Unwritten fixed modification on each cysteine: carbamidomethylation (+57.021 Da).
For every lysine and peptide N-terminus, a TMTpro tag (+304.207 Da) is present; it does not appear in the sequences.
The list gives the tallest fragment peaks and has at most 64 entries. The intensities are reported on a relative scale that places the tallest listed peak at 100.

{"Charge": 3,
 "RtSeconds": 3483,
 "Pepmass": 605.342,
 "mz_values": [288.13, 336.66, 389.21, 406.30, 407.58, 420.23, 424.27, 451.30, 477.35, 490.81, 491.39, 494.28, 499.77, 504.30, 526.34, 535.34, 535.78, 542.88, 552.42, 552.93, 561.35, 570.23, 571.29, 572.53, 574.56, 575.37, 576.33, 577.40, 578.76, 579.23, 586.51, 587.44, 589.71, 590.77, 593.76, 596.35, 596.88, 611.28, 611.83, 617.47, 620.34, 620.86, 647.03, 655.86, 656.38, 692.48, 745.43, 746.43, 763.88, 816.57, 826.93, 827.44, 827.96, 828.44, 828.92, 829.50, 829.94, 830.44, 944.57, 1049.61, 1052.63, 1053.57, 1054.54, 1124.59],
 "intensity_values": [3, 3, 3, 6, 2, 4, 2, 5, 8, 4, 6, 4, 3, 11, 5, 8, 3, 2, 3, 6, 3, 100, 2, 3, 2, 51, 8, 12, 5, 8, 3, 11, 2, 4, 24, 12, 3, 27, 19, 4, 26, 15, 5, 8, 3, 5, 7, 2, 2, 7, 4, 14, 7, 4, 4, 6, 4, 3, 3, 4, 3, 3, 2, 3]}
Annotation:
b3	575.37
y11-H2O(2+)	611.28
y11(2+)	620.34
y4 or b2	504.30
b3 isotope	576.33
b8(2+)	535.34
y7	816.57
y6	745.43
y5	617.47
b7(2+)	499.77
y2	288.13
y3	389.21
y8	944.57
y6 isotope	746.43
b12(2+)	763.88
Possible peptides: {"AQAPPTQAQLDTLR": "99%"}
Molecular formula: C72[13C]7H133N21[15N]2O25
Theoretical neutral mass: 1813.0019 Da
Intensity explained: 31%
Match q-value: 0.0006
Peptide ends: one end was not made by the enzyme
Residues the ladder does not order: A1-A3, P4-T6, L10-D11, L13-R14

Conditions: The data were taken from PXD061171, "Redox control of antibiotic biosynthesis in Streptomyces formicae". The biological source of the sample is Streptomyces formicae. Peptides were produced with trypsin as the protease. Peptides were fragmented with CID and the spectra were recorded on Orbitrap Eclipse. Expect fragment mass errors of up to 0.5 m/z.